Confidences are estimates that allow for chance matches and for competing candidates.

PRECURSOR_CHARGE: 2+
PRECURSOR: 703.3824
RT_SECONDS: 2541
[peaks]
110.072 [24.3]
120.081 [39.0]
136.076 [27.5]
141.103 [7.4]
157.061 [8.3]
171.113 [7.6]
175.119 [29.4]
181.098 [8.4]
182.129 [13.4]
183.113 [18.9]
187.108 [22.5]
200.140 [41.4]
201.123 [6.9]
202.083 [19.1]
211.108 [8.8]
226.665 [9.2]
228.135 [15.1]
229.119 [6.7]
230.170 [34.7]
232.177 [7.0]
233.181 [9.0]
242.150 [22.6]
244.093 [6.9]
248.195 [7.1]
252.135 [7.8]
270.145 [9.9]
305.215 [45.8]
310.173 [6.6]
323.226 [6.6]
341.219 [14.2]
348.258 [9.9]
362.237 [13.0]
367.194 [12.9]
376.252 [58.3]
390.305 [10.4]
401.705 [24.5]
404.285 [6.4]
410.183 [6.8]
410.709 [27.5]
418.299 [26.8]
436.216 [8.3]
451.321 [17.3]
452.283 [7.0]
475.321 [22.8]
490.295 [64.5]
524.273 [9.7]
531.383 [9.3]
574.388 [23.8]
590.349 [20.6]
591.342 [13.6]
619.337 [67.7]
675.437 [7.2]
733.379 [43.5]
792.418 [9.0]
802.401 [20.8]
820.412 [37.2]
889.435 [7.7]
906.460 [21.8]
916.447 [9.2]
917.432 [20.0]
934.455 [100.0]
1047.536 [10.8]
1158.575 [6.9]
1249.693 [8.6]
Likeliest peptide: [TMTpro]-ANENSNIQVL (99%)
Modified residues: a TMTpro tag on the N-terminus
Precursor mass error: -2.2 ppm
Intensity explained: 44%
Protein match: Pre-mRNA 3'-end-processing factor FIP1 (FIP1L1, Q6UN15)
Taxon: Homo sapiens
Precursor neutral mass: 1404.750 Da
Termini: one end was not made by the enzyme
Stretches of unproven order: Q8-L10
Peak labels: 376.25 b(1), 490.30 b(2), 619.34 b(3), 733.38 b(4), 820.41 b(5), 934.46 b(6), 1047.54 b(7), 341.22 y(3)-H2O, 802.40 b(5)-H2O, 916.45 b(6)-H2O, 917.43 b(6)-NH3, 1158.58 b(8)-NH3, 348.26 a(1), 591.34 a(3), 792.42 a(5), 906.46 a(6), 305.22 cleaved tag

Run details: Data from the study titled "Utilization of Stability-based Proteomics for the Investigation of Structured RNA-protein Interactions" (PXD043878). The material is from Homo sapiens. Experimental condition: strain: LNCaP; material: nuclear lysate. Enzyme: trypsin. The spectra come from Orbitrap Exploris 480, and fragmentation was by HCD.